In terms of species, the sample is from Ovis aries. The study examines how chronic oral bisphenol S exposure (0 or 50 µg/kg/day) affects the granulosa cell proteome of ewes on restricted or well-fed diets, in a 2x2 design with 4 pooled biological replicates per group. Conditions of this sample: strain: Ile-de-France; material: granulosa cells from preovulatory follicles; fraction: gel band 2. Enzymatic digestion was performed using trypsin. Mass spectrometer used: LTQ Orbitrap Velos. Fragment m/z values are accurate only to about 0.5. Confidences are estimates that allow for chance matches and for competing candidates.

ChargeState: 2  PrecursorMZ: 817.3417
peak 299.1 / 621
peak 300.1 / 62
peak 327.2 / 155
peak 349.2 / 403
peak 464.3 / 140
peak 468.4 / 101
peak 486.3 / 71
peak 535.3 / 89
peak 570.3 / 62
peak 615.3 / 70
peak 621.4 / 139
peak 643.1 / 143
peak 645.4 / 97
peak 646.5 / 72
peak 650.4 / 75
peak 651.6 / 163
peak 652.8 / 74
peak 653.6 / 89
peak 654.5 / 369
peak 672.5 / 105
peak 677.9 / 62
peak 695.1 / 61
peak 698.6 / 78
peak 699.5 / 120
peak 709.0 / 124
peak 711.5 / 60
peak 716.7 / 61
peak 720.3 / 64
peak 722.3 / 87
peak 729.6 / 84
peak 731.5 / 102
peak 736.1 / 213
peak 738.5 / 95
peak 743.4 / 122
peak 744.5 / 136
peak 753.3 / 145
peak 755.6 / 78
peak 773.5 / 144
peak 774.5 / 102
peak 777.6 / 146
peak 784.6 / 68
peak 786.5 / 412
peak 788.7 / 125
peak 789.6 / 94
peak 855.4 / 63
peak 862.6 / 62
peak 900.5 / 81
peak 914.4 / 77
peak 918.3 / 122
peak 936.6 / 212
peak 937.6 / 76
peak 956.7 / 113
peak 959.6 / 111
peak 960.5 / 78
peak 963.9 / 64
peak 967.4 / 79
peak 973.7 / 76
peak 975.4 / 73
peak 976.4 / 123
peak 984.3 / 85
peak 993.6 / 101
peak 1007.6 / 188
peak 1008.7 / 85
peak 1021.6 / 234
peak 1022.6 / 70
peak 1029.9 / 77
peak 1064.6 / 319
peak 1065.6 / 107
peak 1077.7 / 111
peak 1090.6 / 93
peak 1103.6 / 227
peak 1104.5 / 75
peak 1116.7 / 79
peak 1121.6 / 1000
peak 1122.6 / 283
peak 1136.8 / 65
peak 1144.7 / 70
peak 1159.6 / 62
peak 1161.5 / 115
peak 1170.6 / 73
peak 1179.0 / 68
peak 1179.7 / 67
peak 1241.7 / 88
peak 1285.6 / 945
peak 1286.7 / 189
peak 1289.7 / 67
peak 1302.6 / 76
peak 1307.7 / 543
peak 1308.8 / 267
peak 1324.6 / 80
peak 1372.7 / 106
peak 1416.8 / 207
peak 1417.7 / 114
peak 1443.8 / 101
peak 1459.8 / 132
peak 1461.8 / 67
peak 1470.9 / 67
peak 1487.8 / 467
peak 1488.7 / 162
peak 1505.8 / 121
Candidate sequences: unidentified
Neutral mass: 1632.669 Da